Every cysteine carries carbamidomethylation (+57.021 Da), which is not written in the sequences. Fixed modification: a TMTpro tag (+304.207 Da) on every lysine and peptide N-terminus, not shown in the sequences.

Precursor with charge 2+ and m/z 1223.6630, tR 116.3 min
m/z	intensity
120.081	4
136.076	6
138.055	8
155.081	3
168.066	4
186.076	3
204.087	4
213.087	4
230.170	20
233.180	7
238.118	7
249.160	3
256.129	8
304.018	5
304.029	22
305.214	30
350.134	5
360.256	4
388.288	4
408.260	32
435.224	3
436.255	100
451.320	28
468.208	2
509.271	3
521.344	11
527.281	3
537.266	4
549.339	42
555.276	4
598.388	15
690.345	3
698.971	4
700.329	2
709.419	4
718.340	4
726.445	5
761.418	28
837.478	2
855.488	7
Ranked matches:
- MLPDPGTLGEYIEQFK - 0.90
PTMs: only the fixed ones
Elemental formula: C100[13C]14H178N20[15N]4O32S
Precursor mass error: +0.2 ppm
Bonds covered: 7 of 15
Observed mass: 2445.311 Da
Stretches of unproven order: P3-D4, P5-I12
Identified fragments:
436.255 b1
549.339 b2
408.260 a1
305.214 cleaved tag
761.418 b4
451.320 y1
598.388 y2
521.344 a2
256.129 internal PGT
855.488 y4
238.118 internal PGT-H2O
136.076 Imm-Y
350.134 internal GEY
726.445 y3
555.276 internal PGTLGE
709.419 y3-NH3
213.087 internal PD
120.081 Imm-F
155.081 internal PG
468.208 internal PDPGT
837.478 y4-H2O

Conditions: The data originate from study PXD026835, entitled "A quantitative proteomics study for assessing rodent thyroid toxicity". The sample was taken from Rattus norvegicus. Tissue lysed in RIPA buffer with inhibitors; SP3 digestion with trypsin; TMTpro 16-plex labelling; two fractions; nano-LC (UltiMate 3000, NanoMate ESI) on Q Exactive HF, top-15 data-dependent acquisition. Proteolysis: trypsin. For these measurements the instrument was Q Exactive HF and fragmentation was done by HCD.